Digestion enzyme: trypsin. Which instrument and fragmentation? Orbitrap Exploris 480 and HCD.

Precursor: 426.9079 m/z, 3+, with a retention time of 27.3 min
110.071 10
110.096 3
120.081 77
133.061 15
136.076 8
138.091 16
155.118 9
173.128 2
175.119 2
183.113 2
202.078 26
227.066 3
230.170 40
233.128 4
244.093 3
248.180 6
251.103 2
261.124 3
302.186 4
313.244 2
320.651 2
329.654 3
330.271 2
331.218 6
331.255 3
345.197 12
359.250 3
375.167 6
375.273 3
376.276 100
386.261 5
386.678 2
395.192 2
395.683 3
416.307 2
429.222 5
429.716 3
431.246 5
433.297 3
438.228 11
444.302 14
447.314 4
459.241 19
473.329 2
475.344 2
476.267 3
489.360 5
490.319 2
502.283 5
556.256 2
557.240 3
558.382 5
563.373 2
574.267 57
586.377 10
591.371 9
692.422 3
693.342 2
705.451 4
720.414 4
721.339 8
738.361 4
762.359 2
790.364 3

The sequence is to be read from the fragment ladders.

The neutral mass calculated from the precursor m/z 426.9079 and charge 3+ is 1277.702 Da.

Beginning at water plus a proton (19.018), read the y ions from the C-terminus:
y1 376.276: +357.258 = K(+229.16)
y2 489.360: +113.084 = L/I
y3 558.382: +69.022 = S(-18.01)
y4 705.451: +147.069 = F
MH+ minus the last y ion: 573.26 = unidentified residues

The b ions, taken from the N-terminus, build up from a proton (1.007):
b1 345.197: +344.190 = D with the terminal +229.16
b2 459.241: +114.044 = N
b3 574.267: +115.026 = D
b4 721.339: +147.072 = F
b5 790.364: +69.025 = S(-18.01)
From the last b ion to the whole peptide (MH+ - H2O): 470.33 = perhaps K(+229.16) + L/I (order unknown)

It matches [+229.1629]-DNDFS[-18.0106]IK[+229.1629], which is 1277.702 Da by calculation. The mass differences alone cannot distinguish L from I.

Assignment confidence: probable
Ions assigned: 120.081: imm. F, 155.118: internal-S[-18.0106]I-CO, 183.113: internal-S[-18.0106]I, 230.170: whole tag, 345.197: b1, 359.250: y1-NH3, 376.276: y1, 431.246: a2, 459.241: b2, 489.360: y2, 556.256: b3-H2O, 557.240: b3-NH3, 558.382: y3, 574.267: b3, 693.342: a4, 705.451: y4, 721.339: b4, 762.359: a5, 790.364: b5